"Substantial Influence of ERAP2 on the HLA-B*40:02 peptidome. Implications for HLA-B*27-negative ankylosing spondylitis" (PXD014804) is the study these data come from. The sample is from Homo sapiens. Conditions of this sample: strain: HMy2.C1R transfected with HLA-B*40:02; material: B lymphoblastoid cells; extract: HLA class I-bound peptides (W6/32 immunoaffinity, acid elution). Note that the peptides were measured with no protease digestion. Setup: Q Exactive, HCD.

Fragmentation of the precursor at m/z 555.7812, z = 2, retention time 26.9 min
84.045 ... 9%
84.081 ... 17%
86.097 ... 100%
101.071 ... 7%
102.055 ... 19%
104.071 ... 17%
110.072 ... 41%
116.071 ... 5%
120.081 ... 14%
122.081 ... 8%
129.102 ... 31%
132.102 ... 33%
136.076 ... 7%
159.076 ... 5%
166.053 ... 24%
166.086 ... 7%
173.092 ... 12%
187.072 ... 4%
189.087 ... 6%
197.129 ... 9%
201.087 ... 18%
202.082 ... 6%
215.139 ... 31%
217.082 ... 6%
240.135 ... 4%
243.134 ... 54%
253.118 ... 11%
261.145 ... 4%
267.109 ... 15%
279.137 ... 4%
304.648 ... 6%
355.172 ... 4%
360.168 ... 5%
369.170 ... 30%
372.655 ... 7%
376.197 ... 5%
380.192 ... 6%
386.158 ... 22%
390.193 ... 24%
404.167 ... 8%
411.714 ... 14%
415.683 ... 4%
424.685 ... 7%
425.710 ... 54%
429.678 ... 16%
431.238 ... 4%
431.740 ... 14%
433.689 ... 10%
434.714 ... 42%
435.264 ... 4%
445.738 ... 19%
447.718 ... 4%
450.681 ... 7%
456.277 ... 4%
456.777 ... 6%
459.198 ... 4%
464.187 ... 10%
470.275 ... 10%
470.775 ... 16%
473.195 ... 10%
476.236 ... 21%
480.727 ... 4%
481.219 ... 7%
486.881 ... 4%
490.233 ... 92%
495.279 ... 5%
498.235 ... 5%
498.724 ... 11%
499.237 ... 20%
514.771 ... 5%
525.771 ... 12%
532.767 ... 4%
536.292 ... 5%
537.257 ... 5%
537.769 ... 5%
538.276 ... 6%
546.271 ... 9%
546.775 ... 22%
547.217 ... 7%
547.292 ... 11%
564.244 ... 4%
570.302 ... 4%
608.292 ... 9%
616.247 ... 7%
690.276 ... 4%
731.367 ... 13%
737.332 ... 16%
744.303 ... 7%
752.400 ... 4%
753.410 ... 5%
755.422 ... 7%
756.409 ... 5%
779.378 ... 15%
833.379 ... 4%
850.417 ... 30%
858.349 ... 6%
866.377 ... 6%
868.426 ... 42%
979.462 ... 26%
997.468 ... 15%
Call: IEHRNEAEL [99%]
Modifications: none
Theoretical neutral mass: 1109.5465 Da
Mass error: +1.2 ppm
Matched intensity: 52%
Bond coverage: 7 of 8
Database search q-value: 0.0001
Organism: Homo sapiens
Neutral mass: 1109.548 Da
Order not fixed by the main ion series: N5-E6
Assignments:
- 84.045: imm. E-H2O
- 86.097: imm. L/I
- 102.055: imm. E
- 110.072: imm. H
- 132.102: y1
- 173.092: int(EA-CO)
- 201.087: int(EA)
- 215.139: a2
- 243.134: b2
- 261.145: y2
- 380.192: b3
- 390.193: b6^2
- 425.710: b7^2
- 434.714: y7^2
- 490.233: b8^2
- 499.237: y8^2
- 536.292: b4
- 546.775: prec-H2O^2
- 731.367: y6
- 779.378: b6
- 833.379: b7-NH3
- 850.417: b7
- 868.426: y7
- 979.462: b8
- 997.468: y8
Likely co-fragmented peptide: HEHPDQNSF, charge 2, m/z 555.73; its peaks: y1 166.086, y2 253.118, b2 267.109, b3 404.167, b5 616.247, b6 744.303, b7 858.349